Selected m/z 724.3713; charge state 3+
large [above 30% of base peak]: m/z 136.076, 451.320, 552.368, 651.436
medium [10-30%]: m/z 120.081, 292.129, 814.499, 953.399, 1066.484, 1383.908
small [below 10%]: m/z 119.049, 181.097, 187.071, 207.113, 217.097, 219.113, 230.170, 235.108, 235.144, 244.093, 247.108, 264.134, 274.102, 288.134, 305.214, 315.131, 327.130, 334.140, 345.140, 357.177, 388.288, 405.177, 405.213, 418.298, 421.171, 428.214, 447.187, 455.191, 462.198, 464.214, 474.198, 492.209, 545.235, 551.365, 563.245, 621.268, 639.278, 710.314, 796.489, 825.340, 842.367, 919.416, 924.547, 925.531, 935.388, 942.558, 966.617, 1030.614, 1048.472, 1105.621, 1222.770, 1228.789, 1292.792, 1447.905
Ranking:
  FSADAFADQLYQYVTK[+304.2071] (prob. 99%)
Modifications: a TMTpro tag on K16; Elemental formula: C95[13C]7H148N20[15N]2O30; Calculated monoisotopic mass: 2170.0907 Da; Mass error: +0.6 ppm; Cleavages seen: 13 of 15; Source protein: Alpha-1,3/1,6-mannosyltransferase ALG2 (Alg2, A6KJG8); Location: 398-413; Organism: Rattus norvegicus; Observed mass: 2170.092 Da
Explained peaks: 120.081 (F immonium), 136.076 (Y immonium), 187.071 (int AD), 207.113 (a2), 217.097 (b2-H2O), 219.113 (int AF), 235.108 (b2), 244.093 (int DQ), 264.134 (int YQ-CO), 274.102 (int SAD), 288.134 (b3-H2O), 292.129 (int YQ), 305.214 (intact tag), 315.131 (int ADQ), 334.140 (int DAF), 345.140 (int SADA), 357.177 (int DQL), 405.177 (int ADAF), 405.213 (int QLY), 421.171 (b4), 428.214 (int ADQL), 451.320 (y1), 455.191 (int YQY), 462.198 (int FADQ), 464.214 (a5), 474.198 (b5-H2O), 492.209 (b5), 552.368 (y2), 621.268 (b6-H2O), 639.278 (b6), 651.436 (y3), 710.314 (b7), 796.489 (y4-H2O), 814.499 (y4), 825.340 (b8), 924.547 (y5-H2O), 925.531 (y5-NH3), 935.388 (b9-H2O), 942.558 (y5), 953.399 (b9), 1048.472 (b10-H2O), 1066.484 (b10), 1105.621 (y6)

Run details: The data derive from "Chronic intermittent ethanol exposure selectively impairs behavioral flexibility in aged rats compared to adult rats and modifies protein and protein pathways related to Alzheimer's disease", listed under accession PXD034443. Species of origin: Rattus norvegicus. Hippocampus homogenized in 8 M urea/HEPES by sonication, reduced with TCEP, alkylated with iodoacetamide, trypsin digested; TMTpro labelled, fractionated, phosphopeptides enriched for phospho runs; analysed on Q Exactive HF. Sample details: material: hippocampus; time: young adult (8 weeks old at start); tmt mix: ethanol gavage and water gavage rats; fraction: 5. The protease here was trypsin. Instrument: Q Exactive HF.